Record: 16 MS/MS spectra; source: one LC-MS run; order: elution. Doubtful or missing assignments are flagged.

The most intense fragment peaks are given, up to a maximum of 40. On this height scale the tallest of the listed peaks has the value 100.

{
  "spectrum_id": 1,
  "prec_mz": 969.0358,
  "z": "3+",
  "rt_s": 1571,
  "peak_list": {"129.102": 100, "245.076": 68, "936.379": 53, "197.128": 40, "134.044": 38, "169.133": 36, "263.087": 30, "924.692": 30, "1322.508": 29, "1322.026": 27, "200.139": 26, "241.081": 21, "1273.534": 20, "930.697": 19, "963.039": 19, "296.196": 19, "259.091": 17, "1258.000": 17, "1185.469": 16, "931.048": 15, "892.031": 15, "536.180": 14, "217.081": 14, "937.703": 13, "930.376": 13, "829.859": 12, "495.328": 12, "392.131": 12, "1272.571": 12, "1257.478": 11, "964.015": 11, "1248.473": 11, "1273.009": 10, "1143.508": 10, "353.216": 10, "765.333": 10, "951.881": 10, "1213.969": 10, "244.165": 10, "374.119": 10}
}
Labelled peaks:
y1 134.044
y2 263.087
y3 392.131
y5 536.180
b2 200.139
b5 495.328
b11 1143.508
b12 1272.571
b14^2 765.333
b15^2 829.859
b17^2 951.881
b21^2 1185.469
b22^2 1213.969
b23^2 1257.478
b24^2 1322.026
y2-H2O 245.076
y3-H2O 374.119
b23-H2O^2 1248.473
b24-H3PO4^2 1273.009
precursor-H3PO4^3 936.379
precursor-H2O^3 963.039
int PV-CO 169.133
int PV 197.128
int SE 217.081
int EE-H2O 241.081
int EE 259.091
int PVV 296.196
ID: AKPVVSDDDSEEEQEEDRS[Phospho]GSGSEED (prob. 70%); alternatively AKPVVSDDDSEEEQEEDRSGS[Phospho]GSEED (prob. 15%)
The peaks do not settle the modification site.
Protein match: SWI/SNF-related matrix-associated actin-dependent regulator of chromatin subfamily A member 4 (SMARCA4, P51532); Location: 1622-1647

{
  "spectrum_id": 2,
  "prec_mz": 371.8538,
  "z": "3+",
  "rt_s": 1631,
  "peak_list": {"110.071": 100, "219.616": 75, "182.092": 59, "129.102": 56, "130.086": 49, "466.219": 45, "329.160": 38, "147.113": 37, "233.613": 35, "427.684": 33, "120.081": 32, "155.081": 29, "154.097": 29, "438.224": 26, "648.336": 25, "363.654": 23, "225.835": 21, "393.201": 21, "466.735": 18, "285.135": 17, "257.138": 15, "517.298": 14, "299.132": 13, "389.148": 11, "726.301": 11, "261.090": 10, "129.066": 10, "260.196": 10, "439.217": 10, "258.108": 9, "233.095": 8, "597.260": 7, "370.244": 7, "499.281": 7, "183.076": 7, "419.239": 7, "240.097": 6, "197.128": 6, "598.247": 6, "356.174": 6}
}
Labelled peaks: nothing assigned
ID: no reliable match

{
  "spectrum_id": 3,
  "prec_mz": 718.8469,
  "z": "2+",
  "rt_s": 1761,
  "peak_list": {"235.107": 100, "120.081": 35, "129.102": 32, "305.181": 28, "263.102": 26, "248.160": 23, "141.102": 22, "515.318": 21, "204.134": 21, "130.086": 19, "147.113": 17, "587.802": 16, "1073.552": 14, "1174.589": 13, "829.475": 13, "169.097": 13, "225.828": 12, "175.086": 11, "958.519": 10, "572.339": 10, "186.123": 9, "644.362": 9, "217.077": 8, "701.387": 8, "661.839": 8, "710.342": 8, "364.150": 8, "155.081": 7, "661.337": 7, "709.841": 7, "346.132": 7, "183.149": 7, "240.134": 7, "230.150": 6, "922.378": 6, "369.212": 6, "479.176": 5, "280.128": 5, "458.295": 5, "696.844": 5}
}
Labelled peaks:
y1 147.113
y2 248.160
y4 458.295
y5 515.318
y6 644.362
y7 829.475
y8 958.519
y9 1073.552
y10 1174.589
y10^2 587.802
y11^2 661.337
b2 263.102
b3 364.150
b4 479.176
b7 922.378
y1-H2O 129.102
y1-NH3 130.086
y2-H2O 230.150
a2 235.107
precursor-H2O^2 709.841
precursor-NH3^2 710.342
int GP 155.081
int GPIT 369.212
imm(F) 120.081
y11^2 13C 661.839
ID: DFTDEK[Carbamidomethyl]EGPITK (prob. 65%); alternatively DFTDEKE[Carbamidomethyl]GPITK (prob. 5%)
The peaks do not settle the modification site.

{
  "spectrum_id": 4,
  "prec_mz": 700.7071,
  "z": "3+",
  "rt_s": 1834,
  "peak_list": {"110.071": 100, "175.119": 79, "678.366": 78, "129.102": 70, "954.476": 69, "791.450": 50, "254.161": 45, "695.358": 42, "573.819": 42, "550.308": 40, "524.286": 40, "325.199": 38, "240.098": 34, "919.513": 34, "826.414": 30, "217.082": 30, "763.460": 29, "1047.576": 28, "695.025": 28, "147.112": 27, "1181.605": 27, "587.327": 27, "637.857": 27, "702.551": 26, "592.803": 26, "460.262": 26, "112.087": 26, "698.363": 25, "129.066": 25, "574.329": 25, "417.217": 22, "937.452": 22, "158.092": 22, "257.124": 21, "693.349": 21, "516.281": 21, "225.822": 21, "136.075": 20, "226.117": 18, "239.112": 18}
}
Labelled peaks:
y1 175.119
y3 417.217
y4 516.281
y5 587.327
y6 698.363
y7 826.414
y8 954.476
y10 1181.605
b2 254.161
b3 325.199
b5 550.308
b6 678.366
b7 791.450
b8 919.513
b8^2 460.262
b9 1047.576
b9^2 524.286
b10^2 573.819
b11^2 637.857
y1-NH3 158.092
y8-NH3 937.452
a7 763.460
precursor-NH3^3 695.025
int PQ 226.117
int QQ[Ammonia-loss] 240.098
int QQ 257.124
imm(R-NH3) 112.087
precursor-NH3^3 13C 695.358
ID: RPAPQQIQQVQQQ[Ammonia-loss]AVQNR (prob. 55%); alternatively RPAPQQIQQVQQ[Ammonia-loss]QAVQNR (prob. 15%)
The peaks do not settle the modification site.

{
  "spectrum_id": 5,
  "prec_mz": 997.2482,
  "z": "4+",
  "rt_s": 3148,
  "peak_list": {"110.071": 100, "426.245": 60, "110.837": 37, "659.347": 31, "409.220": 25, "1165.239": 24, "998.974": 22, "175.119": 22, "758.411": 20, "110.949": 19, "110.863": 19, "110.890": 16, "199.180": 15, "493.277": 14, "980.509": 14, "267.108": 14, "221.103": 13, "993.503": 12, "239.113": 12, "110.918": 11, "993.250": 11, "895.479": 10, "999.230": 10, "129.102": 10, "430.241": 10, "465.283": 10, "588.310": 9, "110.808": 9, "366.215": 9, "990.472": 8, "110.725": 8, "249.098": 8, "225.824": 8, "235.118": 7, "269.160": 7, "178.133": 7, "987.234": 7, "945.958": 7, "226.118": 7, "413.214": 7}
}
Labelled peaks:
y1 175.119
y4 430.241
y6 588.310
y7 659.347
y8 758.411
y9 895.479
y12^3 409.220
y32^3 1165.239
b4 493.277
y4-NH3 413.214
a2 199.180
a4 465.283
int TH-H2O 221.103
int PQ 226.118
int HP 235.118
int TH 239.113
int EH-H2O 249.098
int EH 267.108
imm(H) 110.071
ID: LIEHPSSSHQMLSEIRPQAIEQVQTQTHVASAPASR, carrying a sodium ion in place of a proton (+21.982 Da) at an undetermined site (prob. 40%)

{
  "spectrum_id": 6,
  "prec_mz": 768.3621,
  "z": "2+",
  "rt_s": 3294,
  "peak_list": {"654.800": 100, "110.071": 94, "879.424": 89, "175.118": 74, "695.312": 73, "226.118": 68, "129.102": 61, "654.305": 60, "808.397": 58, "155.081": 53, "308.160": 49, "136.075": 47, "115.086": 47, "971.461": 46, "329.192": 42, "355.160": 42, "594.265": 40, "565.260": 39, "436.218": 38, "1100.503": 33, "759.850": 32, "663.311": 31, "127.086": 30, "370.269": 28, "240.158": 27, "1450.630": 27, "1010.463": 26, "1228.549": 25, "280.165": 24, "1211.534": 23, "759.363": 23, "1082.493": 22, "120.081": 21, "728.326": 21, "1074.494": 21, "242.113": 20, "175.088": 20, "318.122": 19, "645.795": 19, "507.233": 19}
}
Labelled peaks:
y1 175.118
y4 507.233
y5 594.265
y6 695.312
y7 808.397
y8 971.461
y9 1100.503
y10 1228.549
y11^2 663.311
b3 308.160
b4 436.218
b5 565.260
b6 728.326
y2-NH3 318.122
y9-H2O 1082.493
y10-NH3 1211.534
y11-H2O^2 654.305
y11-NH3^2 654.800
a3 280.165
precursor-NH3^2 759.850
int PQ 226.118
int PQE 355.160
imm(Y) 136.075
ID: LN[Ammonia-loss]PQEYLTSTAC[Carbamidomethyl]R (prob. 60%); alternatively LNPQ[Ammonia-loss]EYLTSTAC[Carbamidomethyl]R (prob. 10%)
The peaks do not settle the modification site.

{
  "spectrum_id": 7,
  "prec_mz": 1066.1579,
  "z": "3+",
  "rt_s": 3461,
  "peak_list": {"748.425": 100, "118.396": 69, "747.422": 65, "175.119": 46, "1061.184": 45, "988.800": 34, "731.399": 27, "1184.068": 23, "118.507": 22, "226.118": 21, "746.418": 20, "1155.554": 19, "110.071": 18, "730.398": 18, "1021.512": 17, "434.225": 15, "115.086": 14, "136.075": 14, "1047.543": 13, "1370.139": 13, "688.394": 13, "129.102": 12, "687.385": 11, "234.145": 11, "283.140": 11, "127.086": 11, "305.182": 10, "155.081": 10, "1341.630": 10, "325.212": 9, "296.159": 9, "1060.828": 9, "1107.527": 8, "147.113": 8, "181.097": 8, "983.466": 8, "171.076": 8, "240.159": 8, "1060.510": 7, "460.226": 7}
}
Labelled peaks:
y1 175.119
y23^2 1155.554
y24^2 1184.068
y27^2 1341.630
y28^2 1370.139
y30^3 988.800
imm(Y) 136.075
ID: MTPQGPSMGPPGYGGNPSVRPGLAQSGMD[Dehydrated]QSR (prob. 10%); alternatively MTPQGPSMGPPGYGGNPS[Dehydrated]VRPGLAQSGMDQSR (prob. 10%); alternatively MTPQGPSMGPPGYGGNPSVRPGLAQSGMDQS[Dehydrated]R (prob. 10%); alternatively MTPQGPSMGPPGYGGNPSVRPGLAQS[Dehydrated]GMDQSR (prob. 10%)
The peaks do not settle the modification site.

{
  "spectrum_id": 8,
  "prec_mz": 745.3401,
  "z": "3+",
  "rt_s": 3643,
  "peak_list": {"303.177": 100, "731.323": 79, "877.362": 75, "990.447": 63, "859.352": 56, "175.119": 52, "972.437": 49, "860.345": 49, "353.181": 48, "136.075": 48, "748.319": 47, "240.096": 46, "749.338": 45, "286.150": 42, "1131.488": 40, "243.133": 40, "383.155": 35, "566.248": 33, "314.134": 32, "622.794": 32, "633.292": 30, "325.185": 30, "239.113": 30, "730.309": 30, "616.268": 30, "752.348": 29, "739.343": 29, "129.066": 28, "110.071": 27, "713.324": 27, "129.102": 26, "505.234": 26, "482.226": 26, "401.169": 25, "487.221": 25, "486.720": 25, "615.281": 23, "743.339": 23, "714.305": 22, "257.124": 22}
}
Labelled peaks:
y1 175.119
y2 303.177
y4 505.234
y5 633.292
y6 748.319
y7 877.362
y8 990.447
y13^2 752.348
b2 257.124
b10 1131.488
y2-NH3 286.150
y4-H2O 487.221
y5-H2O 615.281
y5-NH3 616.268
y6-H2O 730.309
y7-H2O 859.352
y8-H2O 972.437
y8-H2O^2 486.720
y13-H2O^2 743.339
b2-H2O 239.113
b2-NH3 240.096
b3-NH3 353.181
b4-NH3 482.226
b6-H2O 713.324
b6-NH3 714.305
precursor-H2O^3 739.343
int IE 243.133
int PTD 314.134
imm(Y) 136.075
ID: QQIES[Dehydrated]YPTDSILEDQSDQR (prob. 75%); alternatively QQIE[Dehydrated]SYPTDSILEDQSDQR (prob. 10%)
The peaks do not settle the modification site.
Protein match: SWI/SNF-related matrix-associated actin-dependent regulator of chromatin subfamily B member 1 (SMARCB1, Q12824); Location: 243-261

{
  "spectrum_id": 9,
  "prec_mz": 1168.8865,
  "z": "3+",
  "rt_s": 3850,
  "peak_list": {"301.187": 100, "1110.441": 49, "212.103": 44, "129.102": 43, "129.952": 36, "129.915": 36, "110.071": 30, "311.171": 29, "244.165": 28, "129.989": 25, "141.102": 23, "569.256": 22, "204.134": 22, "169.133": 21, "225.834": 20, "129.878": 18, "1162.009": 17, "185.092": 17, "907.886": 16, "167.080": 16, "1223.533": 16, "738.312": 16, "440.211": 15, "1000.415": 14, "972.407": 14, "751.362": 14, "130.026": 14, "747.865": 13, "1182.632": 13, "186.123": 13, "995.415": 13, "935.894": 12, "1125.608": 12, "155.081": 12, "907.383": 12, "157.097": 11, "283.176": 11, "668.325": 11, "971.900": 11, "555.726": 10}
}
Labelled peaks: nothing assigned
ID: not identified

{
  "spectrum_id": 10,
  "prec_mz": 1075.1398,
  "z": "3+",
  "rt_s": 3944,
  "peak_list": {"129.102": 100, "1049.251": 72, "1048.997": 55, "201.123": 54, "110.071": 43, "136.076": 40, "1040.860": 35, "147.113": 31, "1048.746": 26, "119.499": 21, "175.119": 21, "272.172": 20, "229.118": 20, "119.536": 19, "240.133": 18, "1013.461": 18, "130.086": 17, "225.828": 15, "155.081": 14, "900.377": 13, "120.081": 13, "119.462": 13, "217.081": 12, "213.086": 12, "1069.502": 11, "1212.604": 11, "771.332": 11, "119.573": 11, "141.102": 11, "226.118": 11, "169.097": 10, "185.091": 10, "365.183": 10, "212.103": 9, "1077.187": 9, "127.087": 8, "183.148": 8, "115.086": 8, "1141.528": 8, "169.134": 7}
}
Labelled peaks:
y1 147.113
y3 365.183
y6 771.332
y7 900.377
y8 1013.461
b2 229.118
y1-H2O 129.102
y1-NH3 130.086
a2 201.123
imm(Y) 136.076
ID: DLTDEEKQEYLN[Ammonia-loss]EYEAEKIEYNESMK (prob. 20%); alternatively DLTDEEKQ[Ammonia-loss]EYLNEYEAEKIEYNESMK (prob. 10%)
The peaks do not settle the modification site.

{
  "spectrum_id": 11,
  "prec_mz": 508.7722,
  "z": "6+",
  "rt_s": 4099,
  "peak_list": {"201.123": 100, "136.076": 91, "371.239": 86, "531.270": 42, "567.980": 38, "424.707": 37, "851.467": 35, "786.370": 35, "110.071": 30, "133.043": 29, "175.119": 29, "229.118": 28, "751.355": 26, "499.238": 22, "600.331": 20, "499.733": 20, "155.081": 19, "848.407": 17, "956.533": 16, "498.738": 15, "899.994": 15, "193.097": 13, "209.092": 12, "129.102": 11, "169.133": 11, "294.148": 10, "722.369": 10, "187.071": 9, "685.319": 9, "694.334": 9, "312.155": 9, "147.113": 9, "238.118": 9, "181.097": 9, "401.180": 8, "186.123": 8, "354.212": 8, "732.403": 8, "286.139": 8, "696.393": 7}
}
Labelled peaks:
y1 175.119
y3 371.239
y3^2 186.123
y4 531.270
y5 694.334
y6 751.355
y7 848.407
y7^2 424.707
b16^2 851.467
b16^3 567.980
b17^2 899.994
b17^3 600.331
b18^2 956.533
y3-NH3 354.212
int PG 155.081
int GE 187.071
int VGE 286.139
int PVD 312.155
imm(H) 110.071
imm(C(cam)) 133.043
imm(Y) 136.076
ID: RKPDGTTTLGLLHPVDPIVGEPGYC[Carbamidomethyl]PVR via the M+3 peak (prob. 90%)
Backbone bonds with an ion: 9 of 27; Protein match: Bromodomain-containing protein 7 (BRD7, Q9NPI1); Location: 343-370

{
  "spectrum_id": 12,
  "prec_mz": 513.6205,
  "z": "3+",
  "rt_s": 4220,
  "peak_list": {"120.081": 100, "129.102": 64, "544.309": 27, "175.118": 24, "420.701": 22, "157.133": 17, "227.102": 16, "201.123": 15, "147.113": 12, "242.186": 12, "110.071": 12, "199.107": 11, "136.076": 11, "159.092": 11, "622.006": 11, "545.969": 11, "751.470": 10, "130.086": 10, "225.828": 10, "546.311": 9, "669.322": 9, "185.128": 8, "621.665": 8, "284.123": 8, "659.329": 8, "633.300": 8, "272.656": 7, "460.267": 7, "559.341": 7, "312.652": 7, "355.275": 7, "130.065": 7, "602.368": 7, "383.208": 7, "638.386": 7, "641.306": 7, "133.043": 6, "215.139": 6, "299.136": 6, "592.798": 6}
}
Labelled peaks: nothing assigned
ID: unidentified

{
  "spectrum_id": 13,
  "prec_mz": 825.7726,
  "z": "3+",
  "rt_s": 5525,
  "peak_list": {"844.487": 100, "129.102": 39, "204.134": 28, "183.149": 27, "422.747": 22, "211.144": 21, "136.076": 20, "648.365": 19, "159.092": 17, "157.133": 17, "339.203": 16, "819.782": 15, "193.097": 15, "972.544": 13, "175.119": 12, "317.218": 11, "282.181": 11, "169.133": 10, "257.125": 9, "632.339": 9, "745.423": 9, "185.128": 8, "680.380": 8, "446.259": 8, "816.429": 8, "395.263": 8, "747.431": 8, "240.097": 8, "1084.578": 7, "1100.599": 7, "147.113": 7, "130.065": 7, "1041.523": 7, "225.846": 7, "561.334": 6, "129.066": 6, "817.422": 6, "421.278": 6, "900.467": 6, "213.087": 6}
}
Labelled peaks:
y1 175.119
y5 561.334
y6 648.365
y7 747.431
y8 844.487
y8^2 422.747
y9 972.544
y10 1100.599
b2 185.128
b3 282.181
b4 395.263
b9 1084.578
a2 157.133
int IP-CO 183.149
int IP 211.144
int QQ 257.125
int PIQ 339.203
int IPLP 421.278
imm(Y) 136.076
ID: AIPLPIQM[Carbamidomethyl]YYQQQPVSTSVVR (prob. 60%); alternatively [Carbamidomethyl]-AIPLPIQMYYQQQPVSTSVVR (prob. 5%)
The peaks do not settle the modification site.

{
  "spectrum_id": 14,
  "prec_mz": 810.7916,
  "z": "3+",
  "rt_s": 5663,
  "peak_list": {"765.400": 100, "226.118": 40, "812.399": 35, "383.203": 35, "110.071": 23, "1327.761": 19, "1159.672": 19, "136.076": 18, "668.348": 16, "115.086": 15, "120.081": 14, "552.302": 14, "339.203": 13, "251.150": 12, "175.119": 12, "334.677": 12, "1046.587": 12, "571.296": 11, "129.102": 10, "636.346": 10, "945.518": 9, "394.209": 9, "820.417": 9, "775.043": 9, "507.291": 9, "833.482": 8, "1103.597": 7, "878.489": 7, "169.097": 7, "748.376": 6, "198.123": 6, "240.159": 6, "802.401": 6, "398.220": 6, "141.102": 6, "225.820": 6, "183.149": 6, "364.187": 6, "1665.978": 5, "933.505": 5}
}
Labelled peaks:
y1 175.119
y5 571.296
y6 668.348
y6^2 334.677
y7 765.400
y7^2 383.203
y8 878.489
y10 1103.597
y10^2 552.302
y12^2 636.346
b17 1665.978
y7-NH3 748.376
int PA-CO 141.102
int PA 169.097
int PQ-CO 198.123
int PQ 226.118
int PQI 339.203
int PAPQ 394.209
int PAPQI 507.291
ID: RGPST[Dehydrated]PGGKLILPAPQIPPPNNAR (prob. 25%); alternatively RGPS[Dehydrated]TPGGKLILPAPQIPPPNNAR (prob. 10%)
The peaks do not settle the modification site.

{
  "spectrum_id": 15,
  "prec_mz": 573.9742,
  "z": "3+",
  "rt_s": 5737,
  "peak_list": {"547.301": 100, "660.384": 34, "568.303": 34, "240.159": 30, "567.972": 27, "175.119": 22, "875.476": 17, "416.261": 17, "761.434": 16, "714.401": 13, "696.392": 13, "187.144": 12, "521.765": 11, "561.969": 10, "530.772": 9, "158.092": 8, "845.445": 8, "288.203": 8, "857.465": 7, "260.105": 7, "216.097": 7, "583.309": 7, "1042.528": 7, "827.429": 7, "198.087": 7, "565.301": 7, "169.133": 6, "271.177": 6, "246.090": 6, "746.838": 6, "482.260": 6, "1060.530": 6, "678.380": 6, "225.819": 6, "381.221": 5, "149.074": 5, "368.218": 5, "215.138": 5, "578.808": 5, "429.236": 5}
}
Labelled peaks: nothing assigned
ID: no reliable match

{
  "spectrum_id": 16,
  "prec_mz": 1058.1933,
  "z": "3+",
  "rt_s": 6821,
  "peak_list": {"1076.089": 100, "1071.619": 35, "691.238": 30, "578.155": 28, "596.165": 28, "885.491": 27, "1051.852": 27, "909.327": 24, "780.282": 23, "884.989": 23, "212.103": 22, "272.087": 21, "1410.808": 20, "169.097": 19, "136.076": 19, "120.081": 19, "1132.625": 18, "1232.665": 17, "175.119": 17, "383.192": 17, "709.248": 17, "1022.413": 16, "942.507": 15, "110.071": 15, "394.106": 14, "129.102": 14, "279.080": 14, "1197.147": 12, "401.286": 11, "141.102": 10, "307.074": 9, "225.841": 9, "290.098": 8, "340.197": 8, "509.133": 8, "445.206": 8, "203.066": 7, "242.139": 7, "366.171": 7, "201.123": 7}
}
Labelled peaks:
y1 175.119
y3 401.286
y9 1071.619
y12 1410.808
y15^2 884.989
y16^2 942.507
y19^2 1076.089
y20^2 1132.625
y21^2 1197.147
y22^2 1232.665
b2 307.074
b3 394.106
b4 509.133
b5 596.165
b6 709.248
b7 780.282
b8 909.327
b9 1022.413
b5-H2O 578.155
b6-H2O 691.238
a2 279.080
int PA-CO 141.102
int PA 169.097
int SL 201.123
int SD 203.066
int PN 212.103
int SDS-H2O 272.087
int SDS 290.098
int PNK 340.197
int PAVD 383.192
imm(F) 120.081
imm(Y) 136.076
y15^2 13C 885.491
ID: C[Pyro-carbamidomethyl]YSDSLAEIPAVDPNFPNKPPLTFDIIR (prob. 75%)

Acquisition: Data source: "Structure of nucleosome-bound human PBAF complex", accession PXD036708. The sample was taken from Homo sapiens. Structural study of the recombinant 13-subunit human PBAF chromatin remodeling complex bound to an in vitro acetylated nucleosome in the ADP-BeF3 state. Cross-linking mass spectrometry of the PBAF-nucleosome complex supported cryo-EM model building; the three runs are repeat injections of one cross-linked sample. Experimental condition: strain: Expi293F; material: purified recombinant PBAF complex bound to acetylated nucleosome; treatment: DSS cross-linking with ADP-BeF3. Protease used: trypsin. Instrument = Q Exactive; fragmentation = HCD.